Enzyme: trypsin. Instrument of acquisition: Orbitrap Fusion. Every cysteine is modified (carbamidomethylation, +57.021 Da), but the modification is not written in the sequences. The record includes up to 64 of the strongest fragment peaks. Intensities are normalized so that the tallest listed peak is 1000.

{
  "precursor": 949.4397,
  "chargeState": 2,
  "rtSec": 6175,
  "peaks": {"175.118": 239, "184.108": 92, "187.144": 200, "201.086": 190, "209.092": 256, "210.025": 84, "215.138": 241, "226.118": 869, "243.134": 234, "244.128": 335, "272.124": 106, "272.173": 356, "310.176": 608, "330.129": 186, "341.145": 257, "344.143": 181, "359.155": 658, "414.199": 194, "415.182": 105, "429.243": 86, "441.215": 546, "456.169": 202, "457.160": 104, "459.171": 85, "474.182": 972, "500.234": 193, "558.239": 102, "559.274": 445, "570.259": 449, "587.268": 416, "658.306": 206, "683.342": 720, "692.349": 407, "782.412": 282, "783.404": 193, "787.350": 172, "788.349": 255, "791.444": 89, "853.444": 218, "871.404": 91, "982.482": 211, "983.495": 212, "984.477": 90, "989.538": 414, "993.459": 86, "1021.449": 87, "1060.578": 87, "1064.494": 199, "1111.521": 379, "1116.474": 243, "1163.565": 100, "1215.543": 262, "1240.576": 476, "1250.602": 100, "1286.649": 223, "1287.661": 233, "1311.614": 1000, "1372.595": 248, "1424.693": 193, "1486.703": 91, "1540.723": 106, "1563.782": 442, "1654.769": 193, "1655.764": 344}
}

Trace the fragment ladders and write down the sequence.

The precursor sits at m/z 949.4397 with charge 2+, so the neutral mass is 1896.865 Da.

Stepping through the y ions from the C-terminus, beginning from water plus a proton (19.018):
y2 310.176: +291.158 = maybe K + Y; order not shown
y3 441.215: +131.039 = M
y4 570.259: +129.044 = E
y5 683.342: +113.083 = L/I
y6 782.412: +99.070 = V
y7 853.444: +71.032 = A
y8 982.482: +129.038 = E
y9 1111.521: +129.039 = E
y10 1240.576: +129.055 = E
y11 1311.614: +71.038 = A
y12 1424.693: +113.079 = L/I
The whole peptide (MH+) lies 473.18 above the last y ion, matching an open gap

The b series is read from the N-terminus and starts from a proton (1.007):
b2 244.128: +243.121 = maybe D + K, or G + W, or R + S; order not shown
b3 359.155: +115.027 = D
b4 474.182: +115.027 = D
b5 587.268: +113.086 = L/I
b6 658.306: +71.038 = A
b7 787.350: +129.044 = E
b? 1116.474: +329.124 = an open gap
b? 1215.543: +99.069 = V

From these steps alone: [243.121]DDLAEEEAVLEM[291.158]. L is written for L/I.

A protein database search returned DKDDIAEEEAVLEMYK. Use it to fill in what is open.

Gap 243.121 -> DK (243.122)
Gap 291.158 -> YK (291.158)
Its calculated mass is 1896.866 Da, and the precursor gives 1896.865.

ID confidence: firm, 99%
Peak identities: 310.176 -> y2+; 441.215 -> y3+; 570.259 -> y4+; 683.342 -> y5+; 782.412 -> y6+; 853.444 -> y7+; 982.482 -> y8+; 1111.521 -> y9+; 1240.576 -> y10+; 1311.614 -> y11+; 1424.693 -> y12+; 1654.769 -> y14+; 244.128 -> b2+; 359.155 -> b3+; 474.182 -> b4+; 587.268 -> b5+; 658.306 -> b6+; 787.350 -> b7+; 1116.474 -> b10+; 1215.543 -> b11+; 226.118 -> b2-H2O+; 341.145 -> b3-H2O+; 456.169 -> b4-H2O+; 457.160 -> b4-NH3+; 559.274 -> a5+; 201.086 -> internal AE; 215.138 -> internal LE-CO; 243.134 -> internal LE; 330.129 -> internal AEE; 344.143 -> internal DDI; 415.182 -> internal DDIA; 459.171 -> internal AEEE; 1655.764 -> y14+ isotope